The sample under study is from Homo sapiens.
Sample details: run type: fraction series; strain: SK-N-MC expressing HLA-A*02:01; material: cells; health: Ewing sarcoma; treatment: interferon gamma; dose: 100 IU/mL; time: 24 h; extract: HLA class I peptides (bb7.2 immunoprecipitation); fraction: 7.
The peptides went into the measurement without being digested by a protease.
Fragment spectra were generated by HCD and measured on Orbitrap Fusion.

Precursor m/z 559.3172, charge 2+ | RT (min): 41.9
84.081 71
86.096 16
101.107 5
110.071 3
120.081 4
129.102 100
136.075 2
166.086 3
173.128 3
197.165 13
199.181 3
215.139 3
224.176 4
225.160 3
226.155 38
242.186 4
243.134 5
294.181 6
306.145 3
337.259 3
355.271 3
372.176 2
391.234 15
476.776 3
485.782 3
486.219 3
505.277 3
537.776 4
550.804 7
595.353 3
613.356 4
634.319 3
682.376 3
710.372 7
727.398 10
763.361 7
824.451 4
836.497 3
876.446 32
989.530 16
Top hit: KILEENPKF
P(correct): 0.99
Modifications: none; Molecular formula: C52H84N12O15; Monoisotopic mass: 1116.6179 Da; Intensity explained: 56%; Backbone bonds with an ion: 8 of 8; Protein: Outer kinetochore KNL1 complex subunit KNL1 (KNL1, Q8NG31); Neutral mass: 1116.620 Da
Peak identities: immonium K-NH3 84.081, y7 876.446, immonium L/I 86.096, y8 989.530, y3 391.234, b6 727.398, b6-NH3 710.372, y6 763.361, prec-NH3²⁺ 550.804, y2 294.181, a1 101.107, immonium F 120.081, b7 824.451, b2-H2O 224.176, b2 242.186, b5 613.356, internal LEEN 486.219, b8²⁺ 476.776, y4 505.277, y5 634.319, y1 166.086, b3-H2O 337.259, b2-NH3 225.160, b3 355.271, internal LEE 372.176